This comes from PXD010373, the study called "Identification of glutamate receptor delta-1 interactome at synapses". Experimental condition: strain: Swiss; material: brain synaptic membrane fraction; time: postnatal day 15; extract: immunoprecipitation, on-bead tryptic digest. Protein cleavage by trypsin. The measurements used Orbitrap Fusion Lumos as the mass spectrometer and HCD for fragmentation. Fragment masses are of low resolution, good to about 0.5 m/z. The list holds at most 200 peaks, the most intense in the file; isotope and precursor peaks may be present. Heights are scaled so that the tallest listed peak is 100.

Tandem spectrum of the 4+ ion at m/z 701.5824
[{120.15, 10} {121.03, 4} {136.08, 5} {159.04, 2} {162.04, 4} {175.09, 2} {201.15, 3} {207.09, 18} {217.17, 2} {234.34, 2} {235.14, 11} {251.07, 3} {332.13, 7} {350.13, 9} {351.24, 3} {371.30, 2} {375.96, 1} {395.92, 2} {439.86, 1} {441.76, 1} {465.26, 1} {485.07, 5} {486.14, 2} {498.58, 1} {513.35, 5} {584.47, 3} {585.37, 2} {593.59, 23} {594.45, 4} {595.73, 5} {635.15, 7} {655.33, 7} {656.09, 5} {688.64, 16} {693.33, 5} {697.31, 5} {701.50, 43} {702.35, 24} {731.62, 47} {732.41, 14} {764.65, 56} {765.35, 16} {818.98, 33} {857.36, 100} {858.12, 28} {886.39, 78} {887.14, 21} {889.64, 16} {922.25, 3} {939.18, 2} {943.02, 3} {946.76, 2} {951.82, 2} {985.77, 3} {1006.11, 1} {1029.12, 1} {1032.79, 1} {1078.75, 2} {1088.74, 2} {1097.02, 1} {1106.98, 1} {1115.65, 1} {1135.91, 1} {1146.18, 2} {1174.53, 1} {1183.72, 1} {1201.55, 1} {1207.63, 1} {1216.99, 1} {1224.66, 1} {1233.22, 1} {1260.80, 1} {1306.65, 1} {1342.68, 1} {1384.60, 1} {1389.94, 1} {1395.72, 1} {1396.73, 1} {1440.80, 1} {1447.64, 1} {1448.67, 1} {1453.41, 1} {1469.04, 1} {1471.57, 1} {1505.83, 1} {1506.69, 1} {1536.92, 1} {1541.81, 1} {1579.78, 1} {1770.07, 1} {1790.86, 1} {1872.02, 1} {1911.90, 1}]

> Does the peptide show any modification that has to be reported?
None.

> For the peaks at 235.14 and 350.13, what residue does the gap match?
It works out to 114.99, which fits aspartate (D) (residue mass 115.03).

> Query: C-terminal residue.
R = arginine.

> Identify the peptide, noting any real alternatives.
* FSDYVEVADAQDYDRRADKPWTR | confident

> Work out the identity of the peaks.
120.15: immonium F | 136.08: immonium Y | 207.09: a2 | 217.17: b2-H2O | 235.14: b2 | 332.13: b3-H2O | 350.13: b3 | 351.24: b3 isotope | 513.35: b4 | 593.59: y14(3+) or y9(2+) | 655.33: y16(3+) | 688.64: y17(3+) | 697.31: precursor-H2O(4+) | 731.62: y18(3+) | 764.65: y19(3+) | 818.98: y20(3+) | 857.36: y21(3+) | 886.39: y22(3+) | 889.64: y14(2+) | 946.76: y15(2+)